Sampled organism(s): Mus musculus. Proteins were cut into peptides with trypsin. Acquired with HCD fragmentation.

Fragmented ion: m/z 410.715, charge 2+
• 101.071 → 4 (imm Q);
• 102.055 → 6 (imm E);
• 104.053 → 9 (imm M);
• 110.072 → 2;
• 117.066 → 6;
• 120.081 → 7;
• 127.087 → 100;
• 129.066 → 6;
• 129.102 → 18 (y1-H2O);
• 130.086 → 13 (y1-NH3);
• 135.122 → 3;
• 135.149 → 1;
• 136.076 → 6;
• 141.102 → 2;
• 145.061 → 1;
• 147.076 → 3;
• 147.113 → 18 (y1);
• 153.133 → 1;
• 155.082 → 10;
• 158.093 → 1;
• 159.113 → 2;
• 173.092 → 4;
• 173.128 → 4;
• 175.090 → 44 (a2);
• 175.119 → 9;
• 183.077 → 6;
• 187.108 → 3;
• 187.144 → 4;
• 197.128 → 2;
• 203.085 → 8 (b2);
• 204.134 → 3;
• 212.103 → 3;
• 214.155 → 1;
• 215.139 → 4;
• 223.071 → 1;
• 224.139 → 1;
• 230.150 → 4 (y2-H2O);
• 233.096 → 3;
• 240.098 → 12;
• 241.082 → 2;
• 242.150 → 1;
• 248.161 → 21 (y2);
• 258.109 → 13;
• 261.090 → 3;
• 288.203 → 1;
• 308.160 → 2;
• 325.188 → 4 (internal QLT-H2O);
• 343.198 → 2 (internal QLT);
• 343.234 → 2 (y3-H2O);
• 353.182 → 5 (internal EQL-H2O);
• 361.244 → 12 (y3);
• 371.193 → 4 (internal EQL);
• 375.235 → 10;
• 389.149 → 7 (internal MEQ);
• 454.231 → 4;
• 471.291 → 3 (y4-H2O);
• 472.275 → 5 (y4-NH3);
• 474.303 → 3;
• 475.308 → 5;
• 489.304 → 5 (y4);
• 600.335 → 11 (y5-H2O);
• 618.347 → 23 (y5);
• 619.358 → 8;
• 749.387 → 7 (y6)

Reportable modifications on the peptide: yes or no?
None.

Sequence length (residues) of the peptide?
7 amino acid residues.

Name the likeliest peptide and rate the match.
AMEQLTK (confidence 0.99)

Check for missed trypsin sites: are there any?
No, none.

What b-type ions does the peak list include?
b2.

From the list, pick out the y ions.
y1, y2, y3, y4, y5 and y6.

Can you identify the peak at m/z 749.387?
m/z 749.387, ion y6, the last 6 residues (MEQLTK), charge 1+.